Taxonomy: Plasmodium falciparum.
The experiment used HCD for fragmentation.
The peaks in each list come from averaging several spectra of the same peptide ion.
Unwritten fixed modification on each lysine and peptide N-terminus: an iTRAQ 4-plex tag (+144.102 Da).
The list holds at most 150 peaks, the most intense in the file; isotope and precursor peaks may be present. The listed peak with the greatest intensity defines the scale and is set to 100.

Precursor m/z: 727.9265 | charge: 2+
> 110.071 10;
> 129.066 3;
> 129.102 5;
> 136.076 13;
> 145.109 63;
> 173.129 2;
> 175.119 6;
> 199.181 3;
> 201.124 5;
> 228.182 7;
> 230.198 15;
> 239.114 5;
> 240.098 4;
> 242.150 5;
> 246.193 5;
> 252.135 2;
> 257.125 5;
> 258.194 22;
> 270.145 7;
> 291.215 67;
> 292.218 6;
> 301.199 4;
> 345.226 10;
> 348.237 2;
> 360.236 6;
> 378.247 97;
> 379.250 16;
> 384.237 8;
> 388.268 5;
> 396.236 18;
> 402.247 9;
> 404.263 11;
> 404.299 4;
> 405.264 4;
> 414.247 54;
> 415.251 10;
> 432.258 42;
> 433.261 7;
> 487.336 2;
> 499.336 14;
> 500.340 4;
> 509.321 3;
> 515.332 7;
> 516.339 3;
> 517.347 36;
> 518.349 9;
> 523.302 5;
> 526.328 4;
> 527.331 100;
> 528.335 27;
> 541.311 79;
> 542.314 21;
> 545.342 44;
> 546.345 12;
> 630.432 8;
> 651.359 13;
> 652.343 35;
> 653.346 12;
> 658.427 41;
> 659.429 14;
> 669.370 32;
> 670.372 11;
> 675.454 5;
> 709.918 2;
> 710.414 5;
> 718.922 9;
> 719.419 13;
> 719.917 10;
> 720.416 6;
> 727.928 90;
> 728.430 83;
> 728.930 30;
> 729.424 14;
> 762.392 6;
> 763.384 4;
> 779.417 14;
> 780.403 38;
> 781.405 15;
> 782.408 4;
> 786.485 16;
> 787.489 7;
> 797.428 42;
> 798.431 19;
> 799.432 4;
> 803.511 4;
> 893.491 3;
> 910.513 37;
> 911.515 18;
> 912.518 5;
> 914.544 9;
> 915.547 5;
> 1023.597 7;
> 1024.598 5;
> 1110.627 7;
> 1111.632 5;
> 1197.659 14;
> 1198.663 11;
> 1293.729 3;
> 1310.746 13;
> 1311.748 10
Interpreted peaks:
ion	m/z
y1	291.22
y2	378.25
y3	541.31
y4	669.37
y5	797.43
y6	910.51
y7	1023.60
y8	1110.63
y9	1197.66
b1	258.19
b2	345.23
b3	432.26
b4	545.34
b5	658.43
b6	786.49
b7	914.54
y2-18	360.24
y3-18	523.30
y4-18	651.36
y4-17	652.34
y5-18	779.42
y5-17	780.40
y6-17	893.49
b3-18	414.25
b4-18	527.33
a1	230.20
a3	404.26
a4	517.35
a5	630.43
precursor-18^2	718.92
precursor-17^2	719.42
precursor^2	727.93
internal SL-28	173.13
internal SL	201.12
internal IQ	242.15
internal QQ	257.13
imm Y	136.08
intact tag	145.11
y1 13C	292.22
y2 13C	379.25
a3 13C	405.26
b3-18 13C	415.25
b3 13C	433.26
a4 13C	518.35
b4-18 13C	528.34
y3 13C	542.31
b4 13C	546.35
y4-17 13C	653.35
b5 13C	659.43
y4 13C	670.37
precursor-17^2 13C	719.92
precursor-17^2 13C2	720.42
precursor^2 13C	728.43
precursor^2 13C2	728.93
precursor^2 13C3	729.42
y5-17 13C	781.41
y5-17 13C2	782.41
b6 13C	787.49
y5 13C	798.43
y5 13C2	799.43
y6 13C	911.52
y6 13C2	912.52
b7 13C	915.55
y7 13C	1024.60
y8 13C	1111.63
y9 13C	1198.66
Proposed peptides:
#1 LSSLIQQYSK (near certain)
Modifications: only the fixed ones
Theoretical neutral mass: 1453.8384 Da
Explained intensity: 88%
Bond coverage: 9 of 9